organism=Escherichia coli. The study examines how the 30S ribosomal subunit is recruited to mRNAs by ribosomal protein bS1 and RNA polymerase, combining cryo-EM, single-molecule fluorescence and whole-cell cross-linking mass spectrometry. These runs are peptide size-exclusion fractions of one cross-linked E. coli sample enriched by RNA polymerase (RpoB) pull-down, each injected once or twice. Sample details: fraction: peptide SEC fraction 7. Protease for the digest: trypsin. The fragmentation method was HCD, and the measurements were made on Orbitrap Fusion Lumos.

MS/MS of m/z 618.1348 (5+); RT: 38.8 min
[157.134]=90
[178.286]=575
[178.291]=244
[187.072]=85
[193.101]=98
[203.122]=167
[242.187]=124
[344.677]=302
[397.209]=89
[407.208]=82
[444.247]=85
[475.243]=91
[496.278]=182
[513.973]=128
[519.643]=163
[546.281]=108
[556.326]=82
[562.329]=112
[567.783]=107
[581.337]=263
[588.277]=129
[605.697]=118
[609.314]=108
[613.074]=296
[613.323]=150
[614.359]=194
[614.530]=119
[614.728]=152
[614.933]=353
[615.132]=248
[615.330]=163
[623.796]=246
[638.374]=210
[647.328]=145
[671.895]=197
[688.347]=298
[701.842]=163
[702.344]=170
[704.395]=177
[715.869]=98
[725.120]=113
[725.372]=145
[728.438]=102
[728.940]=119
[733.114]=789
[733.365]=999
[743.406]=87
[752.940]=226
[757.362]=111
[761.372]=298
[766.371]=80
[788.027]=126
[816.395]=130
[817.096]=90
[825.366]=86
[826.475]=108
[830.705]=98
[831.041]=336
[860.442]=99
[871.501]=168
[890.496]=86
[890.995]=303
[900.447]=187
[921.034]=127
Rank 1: GQRPAKPLLLMHITQGVAGEEVNTAHYR
Probability: 0.90
Next best: none in contention
Elemental formula: C135H220N42O39S | Protein match: Iron-sulfur cluster assembly protein SufD (sufD, P77689) | Protein positions: 145-172 | Order taken from the database: G1-K6, P7-H12, G19-E21, H26-R28
Peak identities:
m/z 475.243: y3
m/z 519.643: b14^3+
m/z 546.281: y4
m/z 562.329: b15^3+
m/z 581.337: b16^3+
m/z 588.277: y10^2+
m/z 614.359: b17^3+
m/z 614.530: precursor-18^5+
m/z 614.728: precursor-17^5+
m/z 614.933: precursor-17^5+ isotope
m/z 615.132: precursor-17^5+ 2nd isotope
m/z 615.330: precursor-17^5+ 3rd isotope
m/z 623.796: y11^2+
m/z 638.374: b6
m/z 647.328: y5
m/z 671.895: b12^2+
m/z 701.842: y13^2+
m/z 702.344: y13^2+ isotope
m/z 728.438: b13^2+
m/z 728.940: b13^2+ isotope
m/z 757.362: y14-17^2+
m/z 761.372: y6
m/z 816.395: y15^2+
m/z 817.096: y22^3+
m/z 860.442: y7
m/z 871.501: b16^2+
m/z 921.034: b17^2+